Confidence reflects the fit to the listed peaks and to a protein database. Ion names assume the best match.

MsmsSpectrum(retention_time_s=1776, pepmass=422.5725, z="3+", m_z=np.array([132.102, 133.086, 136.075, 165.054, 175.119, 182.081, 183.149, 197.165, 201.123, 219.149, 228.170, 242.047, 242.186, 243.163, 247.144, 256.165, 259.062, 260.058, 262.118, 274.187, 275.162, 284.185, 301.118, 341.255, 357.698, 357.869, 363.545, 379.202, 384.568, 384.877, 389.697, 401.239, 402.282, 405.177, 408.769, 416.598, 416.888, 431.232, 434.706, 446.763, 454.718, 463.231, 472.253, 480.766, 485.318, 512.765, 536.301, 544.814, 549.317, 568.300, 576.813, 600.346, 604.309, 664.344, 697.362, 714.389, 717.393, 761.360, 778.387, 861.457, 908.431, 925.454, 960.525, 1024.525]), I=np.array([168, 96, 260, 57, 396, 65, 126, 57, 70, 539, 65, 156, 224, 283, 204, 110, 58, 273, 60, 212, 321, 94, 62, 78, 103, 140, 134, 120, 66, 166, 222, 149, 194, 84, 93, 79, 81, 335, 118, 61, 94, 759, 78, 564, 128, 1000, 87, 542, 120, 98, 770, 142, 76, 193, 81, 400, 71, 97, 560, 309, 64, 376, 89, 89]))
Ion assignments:
y1	175.119
y2	274.187
y3	402.282
y4	549.317
y4²⁺	275.162
y5	664.344
y6	778.387
y6²⁺	389.697
y7	925.454
y7²⁺	463.231
y8	1024.525
y8²⁺	512.765
y9²⁺	576.813
y9³⁺	384.877
b2	242.186
b3	341.255
b6	717.393
y4-CH4SO	485.318
y4-CH4SO²⁺	243.163
y5-CH4SO	600.346
y6-CH4SO	714.389
y6-NH3	761.360
y6-CH4SO²⁺	357.698
y7-CH4SO	861.457
y7-NH3	908.431
y7-CH4SO²⁺	431.232
y7-NH3²⁺	454.718
y8-CH4SO	960.525
y8-CH4SO²⁺	480.766
y9-CH4SO²⁺	544.814
y9-NH3²⁺	568.300
prec-CH4SO³⁺	401.239
internal-VF-CO	219.149
internal-KV	228.170
internal-VF	247.144
internal-FN	262.118
Candidate: IKVFNDM[+15.9949]KVR
Probability: 99%
Modifications: oxidation on M7
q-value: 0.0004
Residues whose order the peaks leave open: none

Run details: The sample under study is from Homo sapiens. Conditions of this sample: strain: LP-1; material: cell line MHC class I immunopeptides; extract: sequential acetonitrile elution (mix). Proteolytic digestion was not part of the sample preparation. Which instrument and fragmentation? Q Exactive and HCD.